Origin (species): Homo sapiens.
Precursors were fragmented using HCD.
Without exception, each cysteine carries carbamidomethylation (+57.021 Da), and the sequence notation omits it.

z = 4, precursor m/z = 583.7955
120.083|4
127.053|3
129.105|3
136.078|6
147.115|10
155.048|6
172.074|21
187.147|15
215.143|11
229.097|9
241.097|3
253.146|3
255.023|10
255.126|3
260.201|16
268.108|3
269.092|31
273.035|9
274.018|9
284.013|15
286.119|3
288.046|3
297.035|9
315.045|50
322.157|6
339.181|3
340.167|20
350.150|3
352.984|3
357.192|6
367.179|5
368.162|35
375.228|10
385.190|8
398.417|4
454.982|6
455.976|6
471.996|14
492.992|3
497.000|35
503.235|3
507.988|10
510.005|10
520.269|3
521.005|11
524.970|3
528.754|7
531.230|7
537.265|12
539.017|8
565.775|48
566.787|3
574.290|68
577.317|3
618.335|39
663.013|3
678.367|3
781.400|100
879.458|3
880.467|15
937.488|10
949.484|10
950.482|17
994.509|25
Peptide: FDIVSGTRYKGNGGVYGWDLK 0.90
Molecular formula: C107H158N28O31; Theoretical neutral mass: 2331.1648 Da; Intensity explained: 39%; Bonds covered: 9 of 20; Protein's organism: Homo sapiens; Precursor neutral mass: 2331.153 Da; Order not shown by the fragments: F1-Y9, K10-N12, G17-W18
Peak assignments:
- imm F, 120.08
- y1-H2O+, 129.11
- imm Y, 136.08
- y1+, 147.12
- int(GNG), 229.10
- y2+, 260.20
- int(GNGG), 286.12
- int(KGNG), 357.19
- y3+, 375.23
- b9++, 520.27
- y11-H2O++, 574.29
- y5+, 618.34
- y6+, 781.40
- y7+, 880.47
- y8+, 937.49
- y9+, 994.51